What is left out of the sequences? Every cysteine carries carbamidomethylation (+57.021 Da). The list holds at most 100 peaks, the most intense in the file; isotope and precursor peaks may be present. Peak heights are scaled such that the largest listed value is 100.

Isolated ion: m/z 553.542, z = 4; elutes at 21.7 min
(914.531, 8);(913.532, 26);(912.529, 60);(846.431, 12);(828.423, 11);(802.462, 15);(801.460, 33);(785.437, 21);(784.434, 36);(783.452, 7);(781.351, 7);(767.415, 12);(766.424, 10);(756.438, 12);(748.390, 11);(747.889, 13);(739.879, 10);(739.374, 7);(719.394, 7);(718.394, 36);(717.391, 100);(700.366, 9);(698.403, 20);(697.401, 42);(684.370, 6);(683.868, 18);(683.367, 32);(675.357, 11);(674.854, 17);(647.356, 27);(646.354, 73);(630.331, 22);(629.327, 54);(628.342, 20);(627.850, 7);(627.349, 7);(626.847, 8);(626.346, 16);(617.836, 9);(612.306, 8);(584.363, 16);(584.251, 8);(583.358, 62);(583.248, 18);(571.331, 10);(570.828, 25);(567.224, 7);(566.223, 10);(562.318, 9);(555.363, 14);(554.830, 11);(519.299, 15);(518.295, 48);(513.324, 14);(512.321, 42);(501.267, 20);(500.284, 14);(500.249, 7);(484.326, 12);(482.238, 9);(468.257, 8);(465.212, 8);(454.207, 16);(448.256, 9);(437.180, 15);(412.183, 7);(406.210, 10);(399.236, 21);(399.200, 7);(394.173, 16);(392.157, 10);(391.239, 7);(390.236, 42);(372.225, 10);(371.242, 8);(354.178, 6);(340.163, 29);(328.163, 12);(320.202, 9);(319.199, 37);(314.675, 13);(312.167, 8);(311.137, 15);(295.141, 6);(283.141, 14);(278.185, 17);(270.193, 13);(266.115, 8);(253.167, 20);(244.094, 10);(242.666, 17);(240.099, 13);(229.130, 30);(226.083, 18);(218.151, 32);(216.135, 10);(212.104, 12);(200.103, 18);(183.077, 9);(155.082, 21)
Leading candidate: LRELANSKPGGQNEAQQATAK
Confidence: confident
Alternative assignments: none
Chemical formula: C91H155N31O33 | Share of listed intensity explained: 79% | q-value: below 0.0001 | Measured neutral mass: 2210.139 Da | Residues the ladder does not order: L1-R2, P9-G11, A20-K21
Peak annotations: internal-PG = 155.082, internal-AQ = 200.103, internal-PGG = 212.104, internal-SK = 216.135, y2 = 218.151, internal-NE-H2O = 226.083, internal-NE = 244.094, b2-NH3 = 253.167, b2 = 270.193, y6-H2O^2+ = 314.675, y3 = 319.199, y3 iso1 = 320.202, internal-AQQ = 328.163, internal-PGGQ = 340.163, a3 = 371.242, y4-H2O = 372.225, y4 = 390.236, y4 iso1 = 391.239, internal-AQQA = 399.200, b3 = 399.236, b8-NH3^2+ = 448.256, internal-PGGQN = 454.207, a4 = 484.326, y5-H2O = 500.284, y5-NH3 = 501.267, b4 = 512.321, b4 iso1 = 513.324, y5 = 518.295, y5 iso1 = 519.299, a5 = 555.363, b11^2+ = 562.318, internal-PGGQNE = 583.248, b5 = 583.358, internal-PGGQNE iso1 = 584.251, b5 iso1 = 584.363, b12-NH3^2+ = 617.836, b12^2+ = 626.346, b12^2+ iso1 = 626.847, b12^2+ iso2 = 627.349, b12^2+ iso3 = 627.850, y6-H2O = 628.342, y6-NH3 = 629.327, y6-NH3 iso1 = 630.331, y6 = 646.354, y6 iso1 = 647.356, b13-NH3^2+ = 674.854, b13-NH3^2+ iso1 = 675.357, b13^2+ = 683.367, b13^2+ iso1 = 683.868, b13^2+ iso2 = 684.370, b6 = 697.401, b6 iso1 = 698.403, y7-NH3 = 700.366, y7 = 717.391, y7 iso1 = 718.394, y7 iso2 = 719.394, b14-NH3^2+ = 739.374, b14-NH3^2+ iso1 = 739.879, b14^2+ = 747.889, b14^2+ iso1 = 748.390, a7 = 756.438, b7-H2O = 766.424, b7 = 784.434, b7 iso1 = 785.437, y8-H2O = 828.423, y8 = 846.431, b8 = 912.529, b8 iso1 = 913.532, b8 iso2 = 914.531

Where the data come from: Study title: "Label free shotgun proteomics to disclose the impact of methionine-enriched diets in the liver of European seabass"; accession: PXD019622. Organism(s): Dicentrarchus labrax. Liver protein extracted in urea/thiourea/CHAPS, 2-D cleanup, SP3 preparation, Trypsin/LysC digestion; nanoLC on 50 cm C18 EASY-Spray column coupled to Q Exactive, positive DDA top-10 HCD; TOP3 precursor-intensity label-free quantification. The sample: material: liver; time: 85 days of feeding. The peptides come from proteins digested with trypsin. For these measurements the instrument was Q Exactive.